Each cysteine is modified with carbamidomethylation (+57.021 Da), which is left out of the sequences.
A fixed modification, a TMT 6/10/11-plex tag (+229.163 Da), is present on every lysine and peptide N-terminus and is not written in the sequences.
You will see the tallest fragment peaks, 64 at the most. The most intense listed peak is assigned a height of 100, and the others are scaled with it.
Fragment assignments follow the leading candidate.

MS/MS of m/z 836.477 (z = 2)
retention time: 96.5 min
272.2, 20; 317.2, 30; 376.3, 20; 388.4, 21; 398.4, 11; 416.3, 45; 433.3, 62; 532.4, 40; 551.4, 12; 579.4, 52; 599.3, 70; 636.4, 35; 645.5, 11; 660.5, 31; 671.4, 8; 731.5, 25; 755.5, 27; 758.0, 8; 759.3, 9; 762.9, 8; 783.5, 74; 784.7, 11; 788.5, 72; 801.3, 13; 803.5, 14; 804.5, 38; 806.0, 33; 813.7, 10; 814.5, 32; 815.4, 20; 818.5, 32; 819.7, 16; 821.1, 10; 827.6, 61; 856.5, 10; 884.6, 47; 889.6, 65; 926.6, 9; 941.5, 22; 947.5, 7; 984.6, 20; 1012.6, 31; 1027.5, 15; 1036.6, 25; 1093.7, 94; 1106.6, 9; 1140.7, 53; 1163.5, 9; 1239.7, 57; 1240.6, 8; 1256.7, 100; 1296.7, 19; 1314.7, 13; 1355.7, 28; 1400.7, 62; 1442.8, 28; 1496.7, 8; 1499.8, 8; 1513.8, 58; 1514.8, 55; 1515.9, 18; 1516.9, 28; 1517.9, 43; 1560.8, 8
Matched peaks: {"376.3": "y1 +K", "433.3": "y2 +G", "532.4": "y3 +V", "660.5": "y4 +Q", "731.5": "y5 +A", "788.5": "y6 +G", "889.6": "y7 +T", "1036.6": "y8 +F", "1093.7": "y9 +G", "1256.7": "y10 +Y", "1355.7": "y11 +V", "317.2": "b1 +S", "416.3": "b2 +V", "579.4": "b3 +Y", "636.4": "b4 +G", "783.5": "b5 +F", "884.6": "b6 +T", "941.5": "b7 +G", "1012.6": "b8 +A", "1140.7": "b9 +Q", "1239.7": "b10 +V", "1296.7": "b11 +G", "398.4": "b2-H2O", "388.4": "a2", "551.4": "a3", "755.5": "a5", "984.6": "a8", "827.6": "prec-H2O++", "1240.6": "b10 isotope"}
Peptide: SVYGFTGAQVGK, probability 0.99
Molecular formula: C71[13C]8H124N16[15N]2O21; Intensity explained: 61%; Bonds covered: 11 of 11; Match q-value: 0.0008; Taxon: Homo sapiens; Measured neutral mass: 1670.939 Da; Order not shown by the fragments: none

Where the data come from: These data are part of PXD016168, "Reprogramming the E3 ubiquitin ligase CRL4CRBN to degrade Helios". Source species: Homo sapiens. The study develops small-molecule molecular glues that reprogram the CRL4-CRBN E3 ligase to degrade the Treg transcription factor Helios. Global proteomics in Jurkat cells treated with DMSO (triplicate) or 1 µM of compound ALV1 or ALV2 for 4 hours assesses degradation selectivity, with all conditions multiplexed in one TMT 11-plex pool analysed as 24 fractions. Conditions of this sample: run type: fraction series; strain: Jurkat; material: cells; health: T-cell acute lymphoblastic leukemia cell line; time: 4 hours; tmt channels: vehicle (DMSO) x3, ALV1 1 µM, ALV2 1 µM; fraction: 24. The digestion used trypsin. Fragmentation: CID; instrument: Orbitrap Fusion Lumos. Expect fragment mass errors of up to 0.5 m/z.